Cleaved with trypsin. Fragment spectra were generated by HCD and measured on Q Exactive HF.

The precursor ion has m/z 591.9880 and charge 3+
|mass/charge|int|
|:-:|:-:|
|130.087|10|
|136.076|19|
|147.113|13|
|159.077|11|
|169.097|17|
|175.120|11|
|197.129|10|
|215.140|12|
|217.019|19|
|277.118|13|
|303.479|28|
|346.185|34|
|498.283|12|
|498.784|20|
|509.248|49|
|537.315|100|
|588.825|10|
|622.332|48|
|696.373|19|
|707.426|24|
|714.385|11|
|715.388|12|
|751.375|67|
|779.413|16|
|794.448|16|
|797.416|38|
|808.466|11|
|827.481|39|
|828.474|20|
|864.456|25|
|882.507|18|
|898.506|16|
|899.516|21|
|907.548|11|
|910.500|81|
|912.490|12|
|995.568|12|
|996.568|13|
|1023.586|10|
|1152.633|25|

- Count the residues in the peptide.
  15 residues long.

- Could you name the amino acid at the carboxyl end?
  Arginine, symbol R.

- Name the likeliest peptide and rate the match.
  LVRPDDTLIELYGNR - very strong, 99%

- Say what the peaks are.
  Y immonium 136.076, y1+ 175.120, int. TL-H2O 197.129, int. TL 215.140, y3+ 346.185, y4+ 509.248, y5+ 622.332, b6+ 696.373, y6+ 751.375, b7-H2O+ 779.413, b7+ 797.416, y7+ 864.456, a8+ 882.507, b8+ 910.500, b9+ 1023.586, b10+ 1152.633

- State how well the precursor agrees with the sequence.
  m/z (calc) = 591.9880; error = 0.0 ppm.

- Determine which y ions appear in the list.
  y1, y3, y4, y5, y6 and y7.

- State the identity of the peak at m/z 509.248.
  Assignment for m/z 509.248: y4+, i.e. the last 4 residues (YGNR), charge 1+.